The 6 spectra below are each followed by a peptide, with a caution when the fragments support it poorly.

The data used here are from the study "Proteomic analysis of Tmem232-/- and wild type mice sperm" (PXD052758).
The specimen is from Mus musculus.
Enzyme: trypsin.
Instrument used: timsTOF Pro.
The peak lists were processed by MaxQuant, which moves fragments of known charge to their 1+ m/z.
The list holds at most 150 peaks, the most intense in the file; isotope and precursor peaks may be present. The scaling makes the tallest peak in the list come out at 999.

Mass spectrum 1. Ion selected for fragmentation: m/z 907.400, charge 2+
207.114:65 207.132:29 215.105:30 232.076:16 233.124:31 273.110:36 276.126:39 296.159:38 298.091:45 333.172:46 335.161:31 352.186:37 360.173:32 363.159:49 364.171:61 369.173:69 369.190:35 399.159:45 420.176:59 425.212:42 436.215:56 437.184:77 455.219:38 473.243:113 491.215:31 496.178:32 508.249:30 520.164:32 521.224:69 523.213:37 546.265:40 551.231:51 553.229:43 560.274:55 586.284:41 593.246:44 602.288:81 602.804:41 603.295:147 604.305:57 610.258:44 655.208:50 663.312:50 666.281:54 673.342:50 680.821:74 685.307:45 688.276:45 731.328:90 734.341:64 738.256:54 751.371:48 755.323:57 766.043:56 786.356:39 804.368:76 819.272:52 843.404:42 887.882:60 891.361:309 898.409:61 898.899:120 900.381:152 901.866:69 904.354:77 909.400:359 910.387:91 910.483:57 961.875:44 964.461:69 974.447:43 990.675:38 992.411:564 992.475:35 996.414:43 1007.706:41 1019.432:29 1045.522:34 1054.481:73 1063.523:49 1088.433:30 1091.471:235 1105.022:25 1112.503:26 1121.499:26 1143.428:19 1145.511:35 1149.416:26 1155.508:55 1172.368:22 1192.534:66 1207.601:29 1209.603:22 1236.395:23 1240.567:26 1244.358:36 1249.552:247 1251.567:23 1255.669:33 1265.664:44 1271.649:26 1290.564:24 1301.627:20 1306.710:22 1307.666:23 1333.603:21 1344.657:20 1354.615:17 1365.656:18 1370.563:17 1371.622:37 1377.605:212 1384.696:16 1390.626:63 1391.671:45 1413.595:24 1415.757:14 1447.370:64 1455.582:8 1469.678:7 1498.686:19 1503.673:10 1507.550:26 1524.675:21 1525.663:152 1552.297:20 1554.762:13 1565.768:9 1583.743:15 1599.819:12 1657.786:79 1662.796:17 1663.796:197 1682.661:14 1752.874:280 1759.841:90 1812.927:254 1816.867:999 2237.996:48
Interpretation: MASFQGTVTC(+57.02)EEPNSR
Certainty: almost certain, 99%
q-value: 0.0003 | Observed mass: 1812.785 Da | Stretches of unproven order: M1-S3, P13-R16
Peak identities: y4 = 473.243, y5 = 602.288, y6 = 731.328, y7 = 891.361, y8 = 992.411, y9 = 1091.471, y10 = 1192.534, y11 = 1249.552, y12 = 1377.605, y13 = 1524.675, b4 = 437.184, b8-H2O = 804.368

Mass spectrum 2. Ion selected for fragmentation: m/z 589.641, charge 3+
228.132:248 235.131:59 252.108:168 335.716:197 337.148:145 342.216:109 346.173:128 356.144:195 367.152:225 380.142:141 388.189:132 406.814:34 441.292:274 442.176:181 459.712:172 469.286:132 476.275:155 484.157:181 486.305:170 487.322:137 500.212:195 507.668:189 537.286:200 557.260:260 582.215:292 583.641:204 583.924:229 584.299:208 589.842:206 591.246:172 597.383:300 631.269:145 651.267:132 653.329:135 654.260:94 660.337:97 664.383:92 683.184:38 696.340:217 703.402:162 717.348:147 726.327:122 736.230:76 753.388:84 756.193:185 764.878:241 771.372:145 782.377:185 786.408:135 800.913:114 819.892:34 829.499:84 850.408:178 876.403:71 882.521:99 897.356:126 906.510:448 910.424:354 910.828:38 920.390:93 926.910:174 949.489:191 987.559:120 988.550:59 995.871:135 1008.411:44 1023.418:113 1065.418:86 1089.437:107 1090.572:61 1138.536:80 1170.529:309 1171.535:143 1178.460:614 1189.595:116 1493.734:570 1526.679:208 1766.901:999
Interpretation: RAQLKPYEQTYDVR
Certainty: highly likely, 90%
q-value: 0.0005 | Observed mass: 1765.901 Da | Stretches of unproven order: R1-L4, P6-Y7, E8-Q9, T10-D12, V13-R14
Peak identities: y5 = 653.329, y7 = 910.424, y9 = 1170.529, b4 = 469.286, b5 = 597.383, b12 = 1493.734, a4 = 441.292, precursor-H2O^3 = 583.641, y9+i = 1171.535

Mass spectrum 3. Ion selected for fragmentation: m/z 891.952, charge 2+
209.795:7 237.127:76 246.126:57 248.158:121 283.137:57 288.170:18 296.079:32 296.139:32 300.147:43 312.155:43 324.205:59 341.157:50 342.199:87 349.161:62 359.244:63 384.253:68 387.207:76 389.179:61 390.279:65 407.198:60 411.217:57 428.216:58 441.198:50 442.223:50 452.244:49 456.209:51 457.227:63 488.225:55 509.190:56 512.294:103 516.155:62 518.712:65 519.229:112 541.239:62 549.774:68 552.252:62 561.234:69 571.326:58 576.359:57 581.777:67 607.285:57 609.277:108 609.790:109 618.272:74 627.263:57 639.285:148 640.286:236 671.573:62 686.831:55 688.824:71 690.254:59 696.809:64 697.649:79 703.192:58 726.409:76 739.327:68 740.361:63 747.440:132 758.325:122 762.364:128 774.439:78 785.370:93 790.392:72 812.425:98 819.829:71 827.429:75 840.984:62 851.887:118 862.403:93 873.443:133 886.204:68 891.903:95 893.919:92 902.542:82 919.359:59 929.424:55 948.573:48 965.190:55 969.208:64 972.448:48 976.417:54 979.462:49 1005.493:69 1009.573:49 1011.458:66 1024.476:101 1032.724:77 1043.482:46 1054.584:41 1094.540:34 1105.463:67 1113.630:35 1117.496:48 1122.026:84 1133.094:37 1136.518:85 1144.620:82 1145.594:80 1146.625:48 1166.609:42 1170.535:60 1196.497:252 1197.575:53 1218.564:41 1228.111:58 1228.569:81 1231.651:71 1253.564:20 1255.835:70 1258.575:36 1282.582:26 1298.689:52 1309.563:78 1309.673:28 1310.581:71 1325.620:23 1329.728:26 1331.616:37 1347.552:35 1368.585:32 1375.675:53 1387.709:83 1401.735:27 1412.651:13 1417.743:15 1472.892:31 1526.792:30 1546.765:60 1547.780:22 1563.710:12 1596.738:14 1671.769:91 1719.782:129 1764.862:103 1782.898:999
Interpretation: HVEWSPWNC(+57.02)ILLTK
Certainty: highly likely, 90%
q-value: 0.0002 | Observed mass: 1781.889 Da | Stretches of unproven order: H1-V2, P6-N8, T13-K14
Peak identities: y2 = 248.158, y6 = 747.440, y9 = 1144.620, y10 = 1231.651, y11 = 1417.743, y12 = 1546.765, b4 = 552.252, b5 = 639.285, b9 = 1196.497, b10 = 1309.563, precursor = 1782.898, y12+i = 1547.780

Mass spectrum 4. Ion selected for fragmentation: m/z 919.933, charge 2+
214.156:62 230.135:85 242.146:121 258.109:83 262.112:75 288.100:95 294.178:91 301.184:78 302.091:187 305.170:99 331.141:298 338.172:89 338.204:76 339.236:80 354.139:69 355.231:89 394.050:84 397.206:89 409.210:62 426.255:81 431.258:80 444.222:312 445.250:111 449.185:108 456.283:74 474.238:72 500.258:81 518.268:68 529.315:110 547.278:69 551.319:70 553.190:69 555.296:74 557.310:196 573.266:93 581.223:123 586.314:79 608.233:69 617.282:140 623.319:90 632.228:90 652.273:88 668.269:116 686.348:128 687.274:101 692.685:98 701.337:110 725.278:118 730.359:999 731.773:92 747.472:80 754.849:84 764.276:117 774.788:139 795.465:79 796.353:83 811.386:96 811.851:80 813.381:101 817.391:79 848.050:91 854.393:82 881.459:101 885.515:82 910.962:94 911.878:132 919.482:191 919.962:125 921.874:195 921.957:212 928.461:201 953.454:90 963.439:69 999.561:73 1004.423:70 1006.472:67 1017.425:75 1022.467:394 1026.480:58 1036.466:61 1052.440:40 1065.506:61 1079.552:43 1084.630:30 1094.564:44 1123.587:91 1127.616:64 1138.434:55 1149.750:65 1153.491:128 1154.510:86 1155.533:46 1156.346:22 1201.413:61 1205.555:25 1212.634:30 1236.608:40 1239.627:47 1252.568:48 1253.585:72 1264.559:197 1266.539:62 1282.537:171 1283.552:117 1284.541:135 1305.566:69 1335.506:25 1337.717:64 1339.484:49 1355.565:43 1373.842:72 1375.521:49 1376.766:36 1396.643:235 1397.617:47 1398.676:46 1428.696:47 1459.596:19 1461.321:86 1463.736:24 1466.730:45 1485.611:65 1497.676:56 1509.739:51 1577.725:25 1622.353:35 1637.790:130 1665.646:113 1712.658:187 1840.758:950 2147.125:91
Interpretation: AMQIIEMYEPDEELK
Certainty: highly likely, 90%
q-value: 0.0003 | Observed mass: 1837.851 Da | Stretches of unproven order: A1-Q3, Y8-E9, P10-D11, E12-K15
Peak identities: y4 = 518.268, y6 = 730.359, y8 = 1022.467, y9 = 1153.491, y10 = 1282.537, y12^2 = 754.849, b3 = 331.141, b4 = 444.222, b5 = 557.310, b6 = 686.348, b7 = 817.391, y4-H2O = 500.258, y10-H2O = 1264.559, b8-NH3 = 963.439, a5 = 529.315, int QII = 355.231, int EMYE = 553.190

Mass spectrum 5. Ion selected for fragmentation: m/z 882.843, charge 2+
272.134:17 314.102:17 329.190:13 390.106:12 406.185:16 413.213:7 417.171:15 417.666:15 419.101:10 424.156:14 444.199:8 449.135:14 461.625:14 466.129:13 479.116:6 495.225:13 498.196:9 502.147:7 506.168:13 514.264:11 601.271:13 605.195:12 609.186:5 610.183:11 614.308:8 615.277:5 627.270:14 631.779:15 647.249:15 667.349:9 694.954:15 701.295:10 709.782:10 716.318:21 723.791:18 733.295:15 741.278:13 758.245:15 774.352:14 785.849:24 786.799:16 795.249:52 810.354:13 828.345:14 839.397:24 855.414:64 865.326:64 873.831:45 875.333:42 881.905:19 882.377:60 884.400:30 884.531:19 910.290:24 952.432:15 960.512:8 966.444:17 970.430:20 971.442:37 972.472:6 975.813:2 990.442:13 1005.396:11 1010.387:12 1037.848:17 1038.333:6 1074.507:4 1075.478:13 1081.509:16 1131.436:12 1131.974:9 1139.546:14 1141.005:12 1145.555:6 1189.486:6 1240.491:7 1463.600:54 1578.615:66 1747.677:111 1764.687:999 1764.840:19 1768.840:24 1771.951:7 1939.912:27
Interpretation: ADDRQEGGDEWDWDA
Certainty: about even, 60%
Runners-up: other (about even, 40%)
Observed mass: 1763.671 Da
Peak identities: y12 = 1463.600, y13 = 1578.615, y12-NH3^2 = 723.791, precursor-H2O^2 = 873.831

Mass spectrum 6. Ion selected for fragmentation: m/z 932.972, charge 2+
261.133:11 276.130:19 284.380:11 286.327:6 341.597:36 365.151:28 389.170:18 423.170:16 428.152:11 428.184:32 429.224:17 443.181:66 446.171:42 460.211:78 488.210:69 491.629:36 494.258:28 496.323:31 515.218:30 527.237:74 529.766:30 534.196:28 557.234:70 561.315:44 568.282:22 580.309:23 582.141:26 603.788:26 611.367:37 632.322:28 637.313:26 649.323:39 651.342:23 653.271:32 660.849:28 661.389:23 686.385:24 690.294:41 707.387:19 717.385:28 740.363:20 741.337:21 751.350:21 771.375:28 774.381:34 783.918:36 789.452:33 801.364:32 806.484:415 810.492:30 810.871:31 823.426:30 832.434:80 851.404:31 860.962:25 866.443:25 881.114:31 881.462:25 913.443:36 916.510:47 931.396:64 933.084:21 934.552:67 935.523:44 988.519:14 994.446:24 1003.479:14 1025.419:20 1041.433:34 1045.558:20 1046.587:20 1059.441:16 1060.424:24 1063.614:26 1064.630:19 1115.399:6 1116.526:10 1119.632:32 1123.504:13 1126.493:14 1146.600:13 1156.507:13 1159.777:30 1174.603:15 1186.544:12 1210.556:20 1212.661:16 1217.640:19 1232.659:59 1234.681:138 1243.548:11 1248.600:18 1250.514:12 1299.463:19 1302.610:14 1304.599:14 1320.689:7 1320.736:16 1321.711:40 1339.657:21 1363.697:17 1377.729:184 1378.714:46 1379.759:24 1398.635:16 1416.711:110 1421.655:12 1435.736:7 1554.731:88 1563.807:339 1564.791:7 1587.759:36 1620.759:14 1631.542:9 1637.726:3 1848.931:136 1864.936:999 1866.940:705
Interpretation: DSVWGSGGGQQPVNHLVK
Certainty: highly likely, 90%
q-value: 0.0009 | Observed mass: 1863.929 Da | Stretches of unproven order: D1-V3, S6-G8, G9-Q11, V13-N14, H15-K18
Peak identities: y4 = 496.323, y7 = 806.484, y10 = 1119.632, y13 = 1320.689, y13^2 = 660.849, y14 = 1377.729, y15 = 1563.807, b4 = 488.210, b11 = 1059.441, b12 = 1156.507, y7-NH3 = 789.452, y9-NH3 = 1045.558, y11-NH3^2 = 580.309, y16-NH3^2 = 823.426, y17-H2O^2 = 866.443, b11-H2O = 1041.433, b16-H2O^2 = 801.364, b17-NH3^2 = 851.404, precursor = 1864.936, int PVNHL = 561.315